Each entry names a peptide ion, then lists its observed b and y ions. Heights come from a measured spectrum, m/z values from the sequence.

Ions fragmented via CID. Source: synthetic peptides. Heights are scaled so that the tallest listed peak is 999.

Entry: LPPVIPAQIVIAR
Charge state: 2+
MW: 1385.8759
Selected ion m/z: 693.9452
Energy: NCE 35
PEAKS
MZ = 211.144 | y = 35 | annotation = b2
MZ = 246.156 | y = 5 | annotation = y2
MZ = 308.197 | y = 12 | annotation = b3
MZ = 350.229 | y = 1 | annotation = y6^2
MZ = 359.240 | y = 10 | annotation = y3
MZ = 407.265 | y = 120 | annotation = b4
MZ = 434.274 | y = 8 | annotation = y8^2
MZ = 458.309 | y = 12 | annotation = y4
MZ = 490.816 | y = 20 | annotation = y9^2
MZ = 520.349 | y = 515 | annotation = b5
MZ = 540.350 | y = 1 | annotation = y10^2
MZ = 571.393 | y = 11 | annotation = y5
MZ = 588.877 | y = 298 | annotation = y11^2
MZ = 617.402 | y = 8 | annotation = b6
MZ = 637.403 | y = 795 | annotation = y12^2
MZ = 688.439 | y = 1 | annotation = b7
MZ = 699.451 | y = 3 | annotation = y6
MZ = 770.488 | y = 11 | annotation = y7
MZ = 816.498 | y = 6 | annotation = b8
MZ = 867.541 | y = 999 | annotation = y8
MZ = 929.582 | y = 8 | annotation = b9
MZ = 980.625 | y = 150 | annotation = y9
MZ = 1028.650 | y = 15 | annotation = b10
MZ = 1079.693 | y = 30 | annotation = y10
MZ = 1141.734 | y = 7 | annotation = b11
MZ = 1176.746 | y = 631 | annotation = y11
MZ = 1212.771 | y = 5 | annotation = b12
MZ = 1273.799 | y = 2 | annotation = y12
END

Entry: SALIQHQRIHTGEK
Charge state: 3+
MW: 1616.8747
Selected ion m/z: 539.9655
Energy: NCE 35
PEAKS
MZ = 159.076 | y = 20 | annotation = b2
MZ = 167.092 | y = 1 | annotation = y3^2
MZ = 217.616 | y = 1 | annotation = y4^2
MZ = 272.160 | y = 137 | annotation = b3
MZ = 276.155 | y = 6 | annotation = y2
MZ = 286.145 | y = 1 | annotation = y5^2
MZ = 333.177 | y = 13 | annotation = y3
MZ = 342.687 | y = 1 | annotation = y6^2
MZ = 385.245 | y = 36 | annotation = b4
MZ = 389.714 | y = 3 | annotation = b7^2
MZ = 420.738 | y = 31 | annotation = y7^2
MZ = 434.225 | y = 41 | annotation = y4
MZ = 467.764 | y = 39 | annotation = b8^2
MZ = 484.767 | y = 111 | annotation = y8^2
MZ = 513.303 | y = 25 | annotation = b5
MZ = 524.307 | y = 31 | annotation = b9^2
MZ = 553.297 | y = 265 | annotation = y9^2
MZ = 571.283 | y = 28 | annotation = y5
MZ = 592.836 | y = 56 | annotation = b10^2
MZ = 617.326 | y = 331 | annotation = y10^2
MZ = 643.360 | y = 13 | annotation = b11^2
MZ = 650.362 | y = 41 | annotation = b6
MZ = 671.871 | y = 16 | annotation = b12^2
MZ = 673.868 | y = 527 | annotation = y11^2
MZ = 684.367 | y = 23 | annotation = y6
MZ = 730.410 | y = 999 | annotation = y12^2
MZ = 736.392 | y = 362 | annotation = b13^2
MZ = 765.929 | y = 40 | annotation = y13^2
MZ = 778.421 | y = 14 | annotation = b7
MZ = 840.469 | y = 6 | annotation = y7
MZ = 934.522 | y = 3 | annotation = b8
MZ = 968.527 | y = 5 | annotation = y8
MZ = 1047.606 | y = 9 | annotation = b9
MZ = 1105.586 | y = 4 | annotation = y9
MZ = 1184.665 | y = 2 | annotation = b10
MZ = 1233.645 | y = 1 | annotation = y10
MZ = 1285.712 | y = 1 | annotation = b11
END

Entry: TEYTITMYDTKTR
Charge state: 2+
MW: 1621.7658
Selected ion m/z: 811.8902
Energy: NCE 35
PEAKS
MZ = 231.098 | y = 19 | annotation = b2
MZ = 276.167 | y = 19 | annotation = y2
MZ = 392.203 | y = 4 | annotation = y6^2
MZ = 394.161 | y = 49 | annotation = b3
MZ = 404.262 | y = 17 | annotation = y3
MZ = 457.724 | y = 5 | annotation = y7^2
MZ = 495.209 | y = 69 | annotation = b4
MZ = 505.309 | y = 178 | annotation = y4
MZ = 508.247 | y = 33 | annotation = y8^2
MZ = 564.790 | y = 36 | annotation = y9^2
MZ = 608.293 | y = 36 | annotation = b5
MZ = 615.313 | y = 104 | annotation = y10^2
MZ = 620.336 | y = 146 | annotation = y5
MZ = 674.310 | y = 18 | annotation = b11^2
MZ = 696.845 | y = 531 | annotation = y11^2
MZ = 709.340 | y = 39 | annotation = b6
MZ = 761.366 | y = 43 | annotation = y12^2
MZ = 783.400 | y = 390 | annotation = y6
MZ = 840.381 | y = 15 | annotation = b7
MZ = 914.440 | y = 317 | annotation = y7
MZ = 1003.444 | y = 10 | annotation = b8
MZ = 1015.488 | y = 999 | annotation = y8
MZ = 1118.471 | y = 22 | annotation = b9
MZ = 1128.572 | y = 239 | annotation = y9
MZ = 1219.519 | y = 11 | annotation = b10
MZ = 1229.620 | y = 162 | annotation = y10
MZ = 1347.614 | y = 8 | annotation = b11
MZ = 1392.683 | y = 79 | annotation = y11
MZ = 1448.661 | y = 14 | annotation = b12
MZ = 1521.725 | y = 1 | annotation = y12
END

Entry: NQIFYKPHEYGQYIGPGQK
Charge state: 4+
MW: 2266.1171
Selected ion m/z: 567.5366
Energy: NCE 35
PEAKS
MZ = 215.126 | y = 16 | annotation = y4^2
MZ = 243.637 | y = 53 | annotation = y5^2
MZ = 275.171 | y = 3 | annotation = y2
MZ = 300.179 | y = 49 | annotation = y6^2
MZ = 332.193 | y = 12 | annotation = y3
MZ = 343.515 | y = 1 | annotation = b8^3
MZ = 356.193 | y = 7 | annotation = b3
MZ = 381.711 | y = 45 | annotation = y7^2
MZ = 386.529 | y = 1 | annotation = b9^3
MZ = 397.713 | y = 1 | annotation = b6^2
MZ = 429.246 | y = 175 | annotation = y4
MZ = 445.740 | y = 7 | annotation = y8^2
MZ = 459.891 | y = 3 | annotation = b11^3
MZ = 474.251 | y = 1 | annotation = y9^2
MZ = 486.267 | y = 999 | annotation = y5
MZ = 491.909 | y = 4 | annotation = y13^3
MZ = 503.261 | y = 146 | annotation = b4
MZ = 514.769 | y = 3 | annotation = b8^2
MZ = 534.607 | y = 1 | annotation = y14^3
MZ = 555.783 | y = 13 | annotation = y10^2
MZ = 588.962 | y = 10 | annotation = y15^3
MZ = 594.626 | y = 6 | annotation = b14^3
MZ = 599.351 | y = 158 | annotation = y6
MZ = 620.304 | y = 2 | annotation = y11^2
MZ = 637.984 | y = 7 | annotation = y16^3
MZ = 645.984 | y = 3 | annotation = b16^3
MZ = 664.992 | y = 3 | annotation = b17^3
MZ = 666.325 | y = 7 | annotation = b5
MZ = 689.333 | y = 20 | annotation = b11^2
MZ = 707.678 | y = 17 | annotation = b18^3
MZ = 718.365 | y = 3 | annotation = y18^3
MZ = 737.360 | y = 4 | annotation = y13^2
MZ = 762.414 | y = 58 | annotation = y7
MZ = 794.420 | y = 2 | annotation = b6
MZ = 801.407 | y = 3 | annotation = y14^2
MZ = 882.939 | y = 11 | annotation = y15^2
MZ = 891.436 | y = 116 | annotation = b14^2
MZ = 891.472 | y = 116 | annotation = b7
MZ = 947.495 | y = 1 | annotation = y9
MZ = 956.473 | y = 1 | annotation = y16^2
MZ = 968.473 | y = 1 | annotation = b16^2
MZ = 996.984 | y = 1 | annotation = b17^2
MZ = 1028.531 | y = 1 | annotation = b8
MZ = 1061.013 | y = 1 | annotation = b18^2
MZ = 1157.574 | y = 1 | annotation = b9
MZ = 1239.600 | y = 1 | annotation = y11
MZ = 1320.637 | y = 1 | annotation = b10
END

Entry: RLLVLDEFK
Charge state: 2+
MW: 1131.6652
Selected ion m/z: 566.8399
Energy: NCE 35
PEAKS
MZ = 241.676 | y = 1 | annotation = b4^2
MZ = 269.629 | y = 1 | annotation = y4^2
MZ = 270.192 | y = 6 | annotation = b2
MZ = 294.181 | y = 428 | annotation = y2
MZ = 326.171 | y = 1 | annotation = y5^2
MZ = 383.277 | y = 16 | annotation = b3
MZ = 420.253 | y = 4 | annotation = b7^2
MZ = 423.224 | y = 195 | annotation = y3
MZ = 482.345 | y = 78 | annotation = b4
MZ = 493.787 | y = 3 | annotation = b8^2
MZ = 538.251 | y = 52 | annotation = y4
MZ = 595.429 | y = 94 | annotation = b5
MZ = 651.335 | y = 43 | annotation = y5
MZ = 710.456 | y = 703 | annotation = b6
MZ = 750.403 | y = 16 | annotation = y6
MZ = 839.499 | y = 999 | annotation = b7
MZ = 863.487 | y = 15 | annotation = y7
MZ = 976.571 | y = 27 | annotation = y8
MZ = 986.567 | y = 285 | annotation = b8
END